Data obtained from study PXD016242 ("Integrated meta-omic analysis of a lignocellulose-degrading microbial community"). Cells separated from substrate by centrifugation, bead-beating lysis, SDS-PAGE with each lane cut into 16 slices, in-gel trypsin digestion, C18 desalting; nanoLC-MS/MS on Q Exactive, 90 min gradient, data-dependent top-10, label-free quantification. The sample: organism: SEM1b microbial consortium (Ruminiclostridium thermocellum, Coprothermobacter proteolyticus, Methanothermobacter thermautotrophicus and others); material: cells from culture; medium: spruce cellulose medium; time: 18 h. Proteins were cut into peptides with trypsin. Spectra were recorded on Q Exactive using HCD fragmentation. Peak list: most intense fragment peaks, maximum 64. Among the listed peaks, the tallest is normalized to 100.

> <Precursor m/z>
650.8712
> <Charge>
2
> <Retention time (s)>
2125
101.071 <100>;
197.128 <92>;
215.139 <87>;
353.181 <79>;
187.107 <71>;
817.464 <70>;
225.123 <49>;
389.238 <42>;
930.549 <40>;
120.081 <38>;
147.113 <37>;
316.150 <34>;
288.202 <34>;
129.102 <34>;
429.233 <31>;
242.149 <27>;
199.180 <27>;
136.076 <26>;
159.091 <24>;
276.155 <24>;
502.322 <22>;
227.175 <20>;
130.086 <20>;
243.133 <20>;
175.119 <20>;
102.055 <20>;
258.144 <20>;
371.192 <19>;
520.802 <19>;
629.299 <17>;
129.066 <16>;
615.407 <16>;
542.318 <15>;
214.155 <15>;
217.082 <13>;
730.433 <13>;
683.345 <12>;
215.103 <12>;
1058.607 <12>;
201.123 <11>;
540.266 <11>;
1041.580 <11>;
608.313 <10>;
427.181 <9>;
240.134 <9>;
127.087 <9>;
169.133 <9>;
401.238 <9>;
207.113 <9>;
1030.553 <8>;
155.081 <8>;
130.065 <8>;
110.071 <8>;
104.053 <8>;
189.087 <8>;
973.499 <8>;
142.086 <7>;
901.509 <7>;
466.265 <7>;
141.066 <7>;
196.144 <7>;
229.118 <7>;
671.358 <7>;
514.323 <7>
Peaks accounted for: 147.113 y1 +K, 276.155 y2 +E, 389.238 y3 +L, 502.322 y4 +I, 615.407 y5 +I, 730.433 y6 +D, 817.464 y7 +S, 930.549 y8 +I, 1058.607 y9 +Q, 243.133 b2 +EL, 371.192 b3 +Q, 129.102 y1-H2O, 130.086 y1-NH3, 258.144 y2-H2O, 1041.580 y9-NH3, 520.802 y9-H2O++, 225.123 b2-H2O, 353.181 b3-H2O, 466.265 b4-H2O, 102.055 a1, 215.139 a2, 199.180 II-CO internal, 201.123 IS internal, 214.155 LQ-CO internal, 227.175 II internal, 229.118 DI internal, 242.149 LQ internal, 316.150 ISD internal, 429.233 ISDI internal, 101.071 imm. Q
Interpretation: ELQISDIILEK - 0.99
Molecular formula: C58H101N13O20
Calculated monoisotopic mass: 1299.7286 Da
Matched intensity: 62%
Backbone bonds with an ion: 9 of 10
Protein's organism: Acetivibrio thermocellus
Observed mass: 1299.728 Da
Stretches of unproven order: E1-L2